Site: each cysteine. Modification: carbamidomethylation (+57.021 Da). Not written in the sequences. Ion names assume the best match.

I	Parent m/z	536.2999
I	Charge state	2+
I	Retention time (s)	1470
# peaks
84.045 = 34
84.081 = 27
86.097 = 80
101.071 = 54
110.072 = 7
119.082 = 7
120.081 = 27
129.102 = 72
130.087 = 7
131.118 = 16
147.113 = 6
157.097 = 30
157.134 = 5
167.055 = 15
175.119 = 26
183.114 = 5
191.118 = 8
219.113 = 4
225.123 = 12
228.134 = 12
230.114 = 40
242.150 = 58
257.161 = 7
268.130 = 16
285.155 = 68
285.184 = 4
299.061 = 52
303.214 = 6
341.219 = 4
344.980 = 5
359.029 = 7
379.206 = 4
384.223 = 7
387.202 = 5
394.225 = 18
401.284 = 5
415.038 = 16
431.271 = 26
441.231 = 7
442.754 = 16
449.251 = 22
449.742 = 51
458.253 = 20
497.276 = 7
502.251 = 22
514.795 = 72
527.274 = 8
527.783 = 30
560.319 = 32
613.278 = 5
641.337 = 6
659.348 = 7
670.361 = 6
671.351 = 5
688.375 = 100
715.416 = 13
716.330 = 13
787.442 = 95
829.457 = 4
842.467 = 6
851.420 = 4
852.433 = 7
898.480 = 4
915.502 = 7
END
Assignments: 688.375: y(5)+; 787.442: y(6)+; 86.097: imm. L/I; 129.102: a(1)+; 285.155: b(2)+; 101.071: imm. Q; 449.742: y(7)-NH3++; 84.045: imm. E-H2O; 560.319: y(4)+; 527.783: precursor-NH3++; 157.097: b(1)+; 84.081: imm. K-NH3; 431.271: y(3)+; 449.251: y(7)-H2O++; 458.253: y(7)++; 394.225: y(6)++; 268.130: b(2)-NH3+; 228.134: internal QV; 384.223: b(3)+; 130.087: y(1)-NH3+; 915.502: y(7)+; 257.161: a(2)+; 303.214: y(2)+; 147.113: y(1)+; 670.361: y(5)-H2O+; 671.351: y(5)-NH3+; 898.480: y(7)-NH3+
Ranking:
1. [Carbamyl]-LQVQEQRK | 99%
Formula: C44H78N16O15; Calculated monoisotopic mass: 1070.5833 Da; Mass error: +1.9 ppm; Share of listed intensity explained: 61%; Measured neutral mass: 1070.585 Da; Order taken from the database: none

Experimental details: The sample comes from Homo sapiens. enzyme=trypsin. The data were collected using HCD fragmentation.